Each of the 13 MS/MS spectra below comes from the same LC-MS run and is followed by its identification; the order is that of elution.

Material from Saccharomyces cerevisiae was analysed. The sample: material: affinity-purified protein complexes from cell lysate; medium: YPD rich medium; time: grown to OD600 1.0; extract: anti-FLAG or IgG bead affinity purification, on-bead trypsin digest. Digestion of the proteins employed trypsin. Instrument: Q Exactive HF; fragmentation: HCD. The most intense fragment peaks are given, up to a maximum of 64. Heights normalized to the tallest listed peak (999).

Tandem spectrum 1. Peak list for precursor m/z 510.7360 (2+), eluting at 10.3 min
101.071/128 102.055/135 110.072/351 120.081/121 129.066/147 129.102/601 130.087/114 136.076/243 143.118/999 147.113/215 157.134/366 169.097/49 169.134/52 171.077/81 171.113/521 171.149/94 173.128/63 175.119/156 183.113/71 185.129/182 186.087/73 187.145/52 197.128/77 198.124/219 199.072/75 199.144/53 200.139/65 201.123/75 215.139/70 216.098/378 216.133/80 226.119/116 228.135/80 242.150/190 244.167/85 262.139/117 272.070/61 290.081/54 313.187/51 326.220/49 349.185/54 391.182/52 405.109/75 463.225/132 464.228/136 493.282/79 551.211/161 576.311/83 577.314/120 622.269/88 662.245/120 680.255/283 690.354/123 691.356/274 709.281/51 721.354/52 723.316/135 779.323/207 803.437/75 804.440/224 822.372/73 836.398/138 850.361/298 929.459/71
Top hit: GLAVEC(+57.02)EDK - 99%
Calculated mass: 1019.4594 Da; Explained intensity: 42%; Bonds covered: 7 of 8; Stretches of unproven order: G1-L2
Assigned peaks: 102.055 [E immonium]; 129.102 [y1-H2O]; 130.087 [y1-NH3]; 143.118 [a2]; 147.113 [y1]; 171.113 [b2]; 242.150 [b3]; 262.139 [y2]; 391.182 [y3]; 405.109 [internal C(+57.02)ED]; 551.211 [y4]; 662.245 [y5-H2O]; 680.255 [y5]; 779.323 [y6]; 850.361 [y7]

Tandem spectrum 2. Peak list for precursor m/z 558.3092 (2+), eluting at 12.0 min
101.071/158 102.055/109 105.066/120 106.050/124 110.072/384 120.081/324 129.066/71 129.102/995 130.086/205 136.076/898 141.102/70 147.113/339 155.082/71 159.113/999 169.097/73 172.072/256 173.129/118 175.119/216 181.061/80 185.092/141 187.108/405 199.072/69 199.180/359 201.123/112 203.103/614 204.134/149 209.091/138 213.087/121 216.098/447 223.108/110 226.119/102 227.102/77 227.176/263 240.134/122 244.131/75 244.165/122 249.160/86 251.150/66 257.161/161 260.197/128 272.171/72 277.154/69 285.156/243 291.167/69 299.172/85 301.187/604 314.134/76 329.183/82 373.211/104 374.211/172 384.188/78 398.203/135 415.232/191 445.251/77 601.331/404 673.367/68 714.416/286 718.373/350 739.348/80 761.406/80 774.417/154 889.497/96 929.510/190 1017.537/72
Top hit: SVSQISVNPGK - 90%
Calculated mass: 1114.5982 Da; Explained intensity: 40%; Bonds covered: 7 of 10; Stretches of unproven order: S1-V2, S3-Q4, S6-V7
Assigned peaks: 101.071 [Q immonium]; 129.102 [y1-H2O]; 130.086 [y1-NH3]; 147.113 [y1]; 159.113 [a2]; 169.097 [b2-H2O]; 187.108 [b2]; 204.134 [y2]; 301.187 [y3]; 329.183 [internal SQI]; 384.188 [b4-H2O]; 398.203 [y4-NH3]; 415.232 [y4]; 601.331 [y6]; 714.416 [y7]; 929.510 [y9]

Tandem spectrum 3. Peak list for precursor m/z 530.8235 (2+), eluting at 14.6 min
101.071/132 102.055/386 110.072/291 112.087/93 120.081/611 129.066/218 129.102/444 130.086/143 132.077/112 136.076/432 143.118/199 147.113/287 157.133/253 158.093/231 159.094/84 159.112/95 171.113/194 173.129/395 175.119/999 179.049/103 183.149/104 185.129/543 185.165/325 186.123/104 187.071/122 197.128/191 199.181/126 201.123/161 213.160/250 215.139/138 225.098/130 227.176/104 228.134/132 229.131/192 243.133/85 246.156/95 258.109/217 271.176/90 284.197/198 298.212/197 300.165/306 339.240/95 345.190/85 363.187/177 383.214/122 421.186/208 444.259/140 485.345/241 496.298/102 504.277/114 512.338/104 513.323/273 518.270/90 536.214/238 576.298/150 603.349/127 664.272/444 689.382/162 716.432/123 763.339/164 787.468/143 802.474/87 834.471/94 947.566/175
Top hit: IGEYLPLKK - 90%
Calculated mass: 1059.6328 Da; Explained intensity: 20%; Bonds covered: 4 of 8; Stretches of unproven order: E3-L5, P6-K8
Assigned peaks: 102.055 [E immonium]; 129.102 [y1-H2O]; 130.086 [y1-NH3]; 136.076 [Y immonium]; 143.118 [a2]; 147.113 [y1]; 171.113 [b2]; 485.345 [y4]; 576.298 [b5]; 947.566 [y8]

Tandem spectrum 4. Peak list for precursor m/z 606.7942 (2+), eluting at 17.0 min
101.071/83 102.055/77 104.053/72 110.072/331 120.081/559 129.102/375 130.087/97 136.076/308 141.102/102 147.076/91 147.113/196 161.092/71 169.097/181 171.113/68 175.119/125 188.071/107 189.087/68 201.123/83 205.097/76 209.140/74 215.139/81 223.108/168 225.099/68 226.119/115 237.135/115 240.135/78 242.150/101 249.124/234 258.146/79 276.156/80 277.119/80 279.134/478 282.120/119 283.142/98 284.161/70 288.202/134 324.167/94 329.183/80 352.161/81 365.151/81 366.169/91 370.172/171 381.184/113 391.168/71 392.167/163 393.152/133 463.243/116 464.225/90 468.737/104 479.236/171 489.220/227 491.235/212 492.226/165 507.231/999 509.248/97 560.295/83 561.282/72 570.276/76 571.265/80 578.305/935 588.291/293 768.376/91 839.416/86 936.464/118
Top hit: FEPALYSEEK - 99%
Calculated mass: 1211.5710 Da; Explained intensity: 26%; Bonds covered: 6 of 9; Stretches of unproven order: F1-E2, L5-Y6, S7-E8
Assigned peaks: 102.055 [E immonium]; 120.081 [F immonium]; 129.102 [y1-H2O]; 130.087 [y1-NH3]; 136.076 [Y immonium]; 147.113 [y1]; 249.124 [a2]; 258.146 [y2-H2O]; 276.156 [y2]; 277.119 [b2]; 468.737 [y8 2+]; 492.226 [y4]; 768.376 [y6]; 839.416 [y7]; 936.464 [y8]

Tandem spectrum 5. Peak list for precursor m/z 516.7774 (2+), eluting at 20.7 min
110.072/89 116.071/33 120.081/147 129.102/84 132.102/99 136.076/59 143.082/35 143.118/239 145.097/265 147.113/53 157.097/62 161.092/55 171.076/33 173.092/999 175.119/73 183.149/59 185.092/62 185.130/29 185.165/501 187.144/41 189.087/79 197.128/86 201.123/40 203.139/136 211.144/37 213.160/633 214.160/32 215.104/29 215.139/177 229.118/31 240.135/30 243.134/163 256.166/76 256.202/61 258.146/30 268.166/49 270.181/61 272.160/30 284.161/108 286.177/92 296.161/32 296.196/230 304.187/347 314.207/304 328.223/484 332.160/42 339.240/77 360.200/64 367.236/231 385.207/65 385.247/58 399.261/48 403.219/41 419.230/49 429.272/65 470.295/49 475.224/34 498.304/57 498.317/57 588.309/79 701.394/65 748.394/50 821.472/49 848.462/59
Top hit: SPFLIDQGR - 90%
Calculated mass: 1031.5400 Da; Explained intensity: 9%; Bonds covered: 6 of 8; Stretches of unproven order: S1-P2, Q7-G8
Assigned peaks: 120.081 [F immonium]; 157.097 [a2]; 175.119 [y1]; 185.092 [b2]; 332.160 [b3]; 360.200 [y3]; 475.224 [y4]; 588.309 [y5]; 701.394 [y6]; 848.462 [y7]

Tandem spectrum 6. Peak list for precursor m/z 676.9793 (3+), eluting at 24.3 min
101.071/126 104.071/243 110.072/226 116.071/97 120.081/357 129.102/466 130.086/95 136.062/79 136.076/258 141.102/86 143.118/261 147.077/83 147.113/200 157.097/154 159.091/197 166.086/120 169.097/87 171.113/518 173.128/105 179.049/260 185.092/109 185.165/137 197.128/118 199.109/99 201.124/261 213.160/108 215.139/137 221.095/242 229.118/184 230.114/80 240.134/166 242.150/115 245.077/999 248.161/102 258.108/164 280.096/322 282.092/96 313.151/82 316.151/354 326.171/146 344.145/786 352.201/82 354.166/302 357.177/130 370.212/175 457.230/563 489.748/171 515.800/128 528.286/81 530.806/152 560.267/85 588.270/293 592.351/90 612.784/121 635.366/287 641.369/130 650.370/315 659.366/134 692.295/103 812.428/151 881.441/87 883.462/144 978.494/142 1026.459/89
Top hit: TMKDDTIPTEDYEEITK - 90%
Calculated mass: 2027.9245 Da; Explained intensity: 12%; Bonds covered: 5 of 16; Stretches of unproven order: T1-T6, P8-T9, E10-I15
Assigned peaks: 116.071 [y2-NH3 2+]; 129.102 [y1-H2O]; 130.086 [y1-NH3]; 136.076 [Y immonium]; 147.113 [y1]; 248.161 [y2]; 612.784 [y10 2+]; 692.295 [b6]; 1026.459 [y8]

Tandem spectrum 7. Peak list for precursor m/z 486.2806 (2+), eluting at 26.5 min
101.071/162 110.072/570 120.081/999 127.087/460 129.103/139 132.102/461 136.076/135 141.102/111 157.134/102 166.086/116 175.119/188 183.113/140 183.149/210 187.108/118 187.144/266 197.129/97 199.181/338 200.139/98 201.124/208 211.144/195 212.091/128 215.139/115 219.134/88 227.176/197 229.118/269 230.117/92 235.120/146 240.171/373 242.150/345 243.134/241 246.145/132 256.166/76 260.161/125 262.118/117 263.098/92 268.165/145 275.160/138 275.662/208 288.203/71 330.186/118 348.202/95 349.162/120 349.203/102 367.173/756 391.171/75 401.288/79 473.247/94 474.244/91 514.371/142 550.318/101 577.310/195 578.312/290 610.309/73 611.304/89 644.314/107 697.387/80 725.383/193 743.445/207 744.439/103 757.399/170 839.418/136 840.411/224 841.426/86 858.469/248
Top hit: LDNDLLLR - 90%
Calculated mass: 970.5447 Da; Explained intensity: 12%; Bonds covered: 6 of 7; Stretches of unproven order: N3-D4
Assigned peaks: 175.119 [y1]; 201.124 [a2]; 229.118 [b2]; 288.203 [y2]; 401.288 [y3]; 514.371 [y4]; 743.445 [y6]; 858.469 [y7]

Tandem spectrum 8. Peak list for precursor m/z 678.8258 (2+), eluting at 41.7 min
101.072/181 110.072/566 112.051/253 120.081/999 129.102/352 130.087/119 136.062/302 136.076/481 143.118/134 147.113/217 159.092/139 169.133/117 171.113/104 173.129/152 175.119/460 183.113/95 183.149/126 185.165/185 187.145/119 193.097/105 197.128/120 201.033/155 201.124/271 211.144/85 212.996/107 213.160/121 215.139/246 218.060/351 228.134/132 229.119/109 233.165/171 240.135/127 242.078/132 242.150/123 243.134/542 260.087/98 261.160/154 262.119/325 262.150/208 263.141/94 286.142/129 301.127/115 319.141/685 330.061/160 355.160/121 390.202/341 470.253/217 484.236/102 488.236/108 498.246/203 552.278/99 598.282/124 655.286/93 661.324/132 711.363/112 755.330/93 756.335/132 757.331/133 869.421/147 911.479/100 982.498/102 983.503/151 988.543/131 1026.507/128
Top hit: GC(+57.02)LDSLLNYSSK - 90%
Calculated mass: 1355.6391 Da; Explained intensity: 16%; Bonds covered: 7 of 11; Stretches of unproven order: G1-C2, S5-L6, Y9-S11
Assigned peaks: 129.102 [y1-H2O]; 130.087 [y1-NH3]; 136.076 [Y immonium]; 147.113 [y1]; 218.060 [b2]; 484.236 [y4]; 598.282 [y5]; 711.363 [y6]; 911.479 [y8]; 1026.507 [y9]

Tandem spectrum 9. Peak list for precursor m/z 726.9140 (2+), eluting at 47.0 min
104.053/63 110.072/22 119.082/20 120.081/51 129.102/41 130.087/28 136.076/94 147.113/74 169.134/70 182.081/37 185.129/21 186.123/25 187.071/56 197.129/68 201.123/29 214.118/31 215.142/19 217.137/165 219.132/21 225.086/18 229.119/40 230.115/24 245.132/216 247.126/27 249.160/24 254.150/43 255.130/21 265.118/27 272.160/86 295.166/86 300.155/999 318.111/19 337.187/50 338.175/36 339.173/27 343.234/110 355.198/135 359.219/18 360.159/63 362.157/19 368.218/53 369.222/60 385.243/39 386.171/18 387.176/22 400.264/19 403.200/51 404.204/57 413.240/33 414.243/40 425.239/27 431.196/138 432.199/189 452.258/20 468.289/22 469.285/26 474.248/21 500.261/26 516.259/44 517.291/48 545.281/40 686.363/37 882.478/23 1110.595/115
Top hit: RFPDGIPVLDPVK - 90%
Calculated mass: 1451.8136 Da; Explained intensity: 13%; Bonds covered: 5 of 12; Stretches of unproven order: R1-D4, G5-I6, P7-V8, L9-D10, P11-V12
Assigned peaks: 120.081 [F immonium]; 129.102 [y1-H2O]; 130.087 [y1-NH3]; 147.113 [y1]; 343.234 [y3]; 469.285 [y9 2+]; 516.259 [b4]; 686.363 [b6]; 882.478 [b8]; 1110.595 [b10]

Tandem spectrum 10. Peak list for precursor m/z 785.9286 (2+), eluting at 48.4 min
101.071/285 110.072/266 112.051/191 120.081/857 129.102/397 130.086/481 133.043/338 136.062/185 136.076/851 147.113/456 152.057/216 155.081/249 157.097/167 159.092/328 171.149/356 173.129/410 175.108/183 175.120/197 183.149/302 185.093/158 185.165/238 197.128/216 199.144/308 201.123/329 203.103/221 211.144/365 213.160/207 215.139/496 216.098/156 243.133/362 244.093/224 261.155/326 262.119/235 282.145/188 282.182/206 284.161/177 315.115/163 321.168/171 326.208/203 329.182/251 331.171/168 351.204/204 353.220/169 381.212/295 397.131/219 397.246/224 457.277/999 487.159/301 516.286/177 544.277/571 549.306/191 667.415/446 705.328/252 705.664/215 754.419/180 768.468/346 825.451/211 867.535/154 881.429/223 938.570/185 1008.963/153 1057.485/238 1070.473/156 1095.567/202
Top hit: ELFNEAVTPLPVNK - 99%
Calculated mass: 1569.8403 Da; Explained intensity: 30%; Bonds covered: 8 of 13; Stretches of unproven order: E1-L2, F3-E5, P9-L10, P11-V12
Assigned peaks: 120.081 [F immonium]; 129.102 [y1-H2O]; 130.086 [y1-NH3]; 147.113 [y1]; 215.139 [a2]; 243.133 [b2]; 261.155 [y2]; 457.277 [y4]; 667.415 [y6]; 768.468 [y7]; 867.535 [y8]; 938.570 [y9]

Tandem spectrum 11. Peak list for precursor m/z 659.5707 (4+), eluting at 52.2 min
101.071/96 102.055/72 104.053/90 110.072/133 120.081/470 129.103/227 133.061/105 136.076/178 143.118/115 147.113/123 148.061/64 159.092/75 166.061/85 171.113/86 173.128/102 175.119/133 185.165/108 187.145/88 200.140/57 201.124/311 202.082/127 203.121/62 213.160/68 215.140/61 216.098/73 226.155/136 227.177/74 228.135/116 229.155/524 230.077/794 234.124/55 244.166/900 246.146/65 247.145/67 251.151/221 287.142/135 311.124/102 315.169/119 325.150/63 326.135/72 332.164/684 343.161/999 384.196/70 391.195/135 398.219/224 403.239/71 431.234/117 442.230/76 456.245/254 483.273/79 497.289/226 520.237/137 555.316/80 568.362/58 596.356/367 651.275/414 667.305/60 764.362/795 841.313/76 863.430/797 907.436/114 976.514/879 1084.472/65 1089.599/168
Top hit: IHFVVPTSQIDWQHDAC(+57.02)LEDPK - 90%
Calculated mass: 2634.2537 Da; Explained intensity: 26%; Bonds covered: 7 of 21; Stretches of unproven order: I1-H2, P6-Q13, H14-D20
Assigned peaks: 101.071 [Q immonium]; 102.055 [E immonium]; 110.072 [H immonium]; 120.081 [F immonium]; 129.103 [y1-H2O]; 147.113 [y1]; 159.092 [W immonium]; 226.155 [y2-H2O]; 244.166 [y2]; 251.151 [b2]; 398.219 [b3]; 483.273 [internal HFVV]; 497.289 [b4]; 568.362 [a5]; 596.356 [b5]; 1084.472 [y9]

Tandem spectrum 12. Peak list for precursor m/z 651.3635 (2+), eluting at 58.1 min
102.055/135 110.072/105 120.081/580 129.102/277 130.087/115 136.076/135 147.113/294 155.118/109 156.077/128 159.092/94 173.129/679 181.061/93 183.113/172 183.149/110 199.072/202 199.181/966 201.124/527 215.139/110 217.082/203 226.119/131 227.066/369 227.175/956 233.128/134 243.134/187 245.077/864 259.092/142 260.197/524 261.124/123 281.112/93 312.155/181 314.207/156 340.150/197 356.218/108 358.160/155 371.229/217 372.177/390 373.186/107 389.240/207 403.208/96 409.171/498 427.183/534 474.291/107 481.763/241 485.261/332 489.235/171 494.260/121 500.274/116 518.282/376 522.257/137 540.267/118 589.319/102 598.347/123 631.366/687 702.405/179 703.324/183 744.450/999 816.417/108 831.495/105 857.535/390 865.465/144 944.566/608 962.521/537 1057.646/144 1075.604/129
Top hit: EDLSIILEELK - 99%
Calculated mass: 1300.7126 Da; Explained intensity: 70%; Bonds covered: 9 of 10; Stretches of unproven order: E1-D2
Assigned peaks: 102.055 [a1]; 129.102 [y1-H2O]; 130.087 [y1-NH3]; 147.113 [y1]; 173.129 [internal LS-CO]; 183.113 [internal LS-H2O]; 199.181 [internal II-CO]; 201.124 [internal LS]; 215.139 [internal LE-CO]; 217.082 [a2]; 227.066 [b2-H2O]; 227.175 [internal II]; 243.134 [internal LE]; 245.077 [b2]; 259.092 [internal EE]; 260.197 [y2]; 314.207 [internal LSI]; 340.150 [b3-H2O]; 356.218 [internal ILE]; 358.160 [b3]; 371.229 [y3-H2O]; 372.177 [internal LEE]; 389.240 [y3]; 427.183 [b4-H2O]; 485.261 [internal ILEE]; 500.274 [y4-H2O]; 518.282 [y4]; 540.267 [b5-H2O]; 631.366 [y5]; 744.450 [y6]; 857.535 [y7]; 944.566 [y8]; 1057.646 [y9]

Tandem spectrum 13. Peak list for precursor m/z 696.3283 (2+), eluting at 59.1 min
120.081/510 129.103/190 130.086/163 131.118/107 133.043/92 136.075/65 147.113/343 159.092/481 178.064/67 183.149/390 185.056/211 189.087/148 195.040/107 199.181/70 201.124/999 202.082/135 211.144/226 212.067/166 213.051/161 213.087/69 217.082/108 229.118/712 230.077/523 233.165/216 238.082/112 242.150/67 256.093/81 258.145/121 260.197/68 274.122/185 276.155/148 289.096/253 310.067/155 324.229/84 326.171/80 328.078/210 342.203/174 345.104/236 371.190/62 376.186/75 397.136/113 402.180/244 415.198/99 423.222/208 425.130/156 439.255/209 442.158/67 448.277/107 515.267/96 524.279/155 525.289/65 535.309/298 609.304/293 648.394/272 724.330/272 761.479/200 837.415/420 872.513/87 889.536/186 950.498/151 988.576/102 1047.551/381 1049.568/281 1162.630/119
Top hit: DNDPILDWFEK - 99%
Calculated mass: 1390.6405 Da; Explained intensity: 66%; Bonds covered: 9 of 10; Stretches of unproven order: D1-N2
Assigned peaks: 120.081 [F immonium]; 129.103 [y1-H2O]; 130.086 [y1-NH3]; 147.113 [y1]; 159.092 [W immonium]; 183.149 [internal PI-CO]; 201.124 [internal LD-CO]; 202.082 [a2]; 211.144 [internal PI]; 212.067 [b2-H2O]; 213.051 [b2-NH3]; 213.087 [internal DP]; 229.118 [internal LD]; 230.077 [b2]; 258.145 [y2-H2O]; 276.155 [y2]; 324.229 [internal PIL]; 326.171 [internal DPI]; 328.078 [b3-NH3]; 342.203 [internal ILD]; 345.104 [b3]; 415.198 [internal LDW]; 423.222 [y3]; 425.130 [b4-NH3]; 439.255 [internal DPIL]; 442.158 [b4]; 524.279 [y8 2+]; 609.304 [y4]; 724.330 [y5]; 837.415 [y6]; 950.498 [y7]; 1047.551 [y8]